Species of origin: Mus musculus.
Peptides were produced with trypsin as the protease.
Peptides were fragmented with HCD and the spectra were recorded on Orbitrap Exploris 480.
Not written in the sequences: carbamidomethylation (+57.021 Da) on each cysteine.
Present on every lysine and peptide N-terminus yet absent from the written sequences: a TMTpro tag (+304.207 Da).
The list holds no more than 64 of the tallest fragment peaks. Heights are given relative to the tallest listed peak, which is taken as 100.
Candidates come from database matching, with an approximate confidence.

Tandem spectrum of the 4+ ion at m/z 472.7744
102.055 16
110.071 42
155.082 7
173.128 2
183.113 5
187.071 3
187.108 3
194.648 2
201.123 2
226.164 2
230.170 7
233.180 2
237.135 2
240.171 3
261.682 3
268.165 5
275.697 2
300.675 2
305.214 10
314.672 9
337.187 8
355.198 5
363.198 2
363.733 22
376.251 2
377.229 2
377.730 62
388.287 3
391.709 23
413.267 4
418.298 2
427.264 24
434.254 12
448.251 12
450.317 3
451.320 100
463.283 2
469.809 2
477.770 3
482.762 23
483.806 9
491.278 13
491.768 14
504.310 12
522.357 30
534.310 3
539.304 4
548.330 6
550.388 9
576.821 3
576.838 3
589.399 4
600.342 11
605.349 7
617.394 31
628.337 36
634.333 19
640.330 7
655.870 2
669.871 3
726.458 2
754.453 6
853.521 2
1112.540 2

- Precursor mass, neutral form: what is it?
  Applying (m/z − 1.00728) × 4 yields 1887.068 Da.

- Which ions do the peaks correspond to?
  451.320 (y1), 226.164 (y1(2+)), 522.357 (y2), 261.682 (y2(2+)), 491.278 (b2), 628.337 (b3), 314.672 (b3(2+)), 363.198 (b4(2+)), 391.709 (b5(2+)), 448.251 (b6(2+)), 491.768 (b7(2+)), 576.821 (b9(2+)), 634.333 (b10(2+)), 482.762 (b7-H2O(2+)), 539.304 (b8-H2O(2+)), 463.283 (a2), 600.342 (a3), 155.082 (internal PG), 173.128 (internal LS-CO), 183.113 (internal LS-H2O), 201.123 (internal LS), 268.165 (internal PGL), 355.198 (internal PGLS), 102.055 (imm E), 110.071 (imm H), 305.214 (tag ion)

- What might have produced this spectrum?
  GEHPGLSIGDVAK, probability 99%